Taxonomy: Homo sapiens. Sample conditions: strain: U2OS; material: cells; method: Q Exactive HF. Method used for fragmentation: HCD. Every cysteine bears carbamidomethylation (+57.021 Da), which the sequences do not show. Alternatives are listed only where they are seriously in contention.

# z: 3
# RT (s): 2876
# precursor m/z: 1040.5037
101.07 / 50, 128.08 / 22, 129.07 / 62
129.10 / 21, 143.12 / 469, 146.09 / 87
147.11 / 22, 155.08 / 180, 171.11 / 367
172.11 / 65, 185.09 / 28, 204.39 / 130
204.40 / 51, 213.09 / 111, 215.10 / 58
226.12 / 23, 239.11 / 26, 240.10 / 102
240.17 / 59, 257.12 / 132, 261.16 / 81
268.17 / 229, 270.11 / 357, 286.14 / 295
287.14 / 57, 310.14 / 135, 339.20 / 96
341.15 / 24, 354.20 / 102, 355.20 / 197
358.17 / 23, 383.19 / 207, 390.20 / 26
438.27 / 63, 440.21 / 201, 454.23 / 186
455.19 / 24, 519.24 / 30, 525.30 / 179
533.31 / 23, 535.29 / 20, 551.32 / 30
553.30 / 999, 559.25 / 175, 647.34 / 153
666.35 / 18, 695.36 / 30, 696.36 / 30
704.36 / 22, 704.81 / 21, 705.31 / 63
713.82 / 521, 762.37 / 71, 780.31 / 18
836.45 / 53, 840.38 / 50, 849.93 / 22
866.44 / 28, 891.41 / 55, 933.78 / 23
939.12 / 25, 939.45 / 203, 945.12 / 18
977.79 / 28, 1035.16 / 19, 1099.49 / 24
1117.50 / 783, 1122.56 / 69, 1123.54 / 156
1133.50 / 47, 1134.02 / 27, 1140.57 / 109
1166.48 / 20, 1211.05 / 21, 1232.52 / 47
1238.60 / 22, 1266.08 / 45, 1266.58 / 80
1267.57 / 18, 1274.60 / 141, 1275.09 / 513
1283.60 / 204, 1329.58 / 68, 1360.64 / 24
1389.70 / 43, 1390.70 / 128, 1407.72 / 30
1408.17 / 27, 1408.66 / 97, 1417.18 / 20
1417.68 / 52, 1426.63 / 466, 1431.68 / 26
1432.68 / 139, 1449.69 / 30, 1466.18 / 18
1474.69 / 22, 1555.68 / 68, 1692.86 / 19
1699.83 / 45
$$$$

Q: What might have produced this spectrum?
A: {"CPSKAVDPGLPSVKQEPPDPEEDKEENK": 0.98}

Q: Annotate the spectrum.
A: 147.11 [y1], 261.16 [y2], 390.20 [y3], 519.24 [y4], 647.34 [y5], 762.37 [y6], 891.41 [y7], 1117.50 [y9], 559.25 [y9++], 1232.52 [y10], 1329.58 [y11], 1426.63 [y12], 713.82 [y12++], 1555.68 [y13], 1122.56 [b11], 129.10 [y1-H2O], 1099.49 [y9-H2O], 704.81 [y12-H2O++], 705.31 [y12-NH3++], 268.17 [int PGL], 270.11 [int DPG], 286.14 [int AVD], 310.14 [int PPD], 355.20 [int GLPS], 383.19 [int AVDP], 551.32 [int PGLPSV], 101.07 [Q immonium]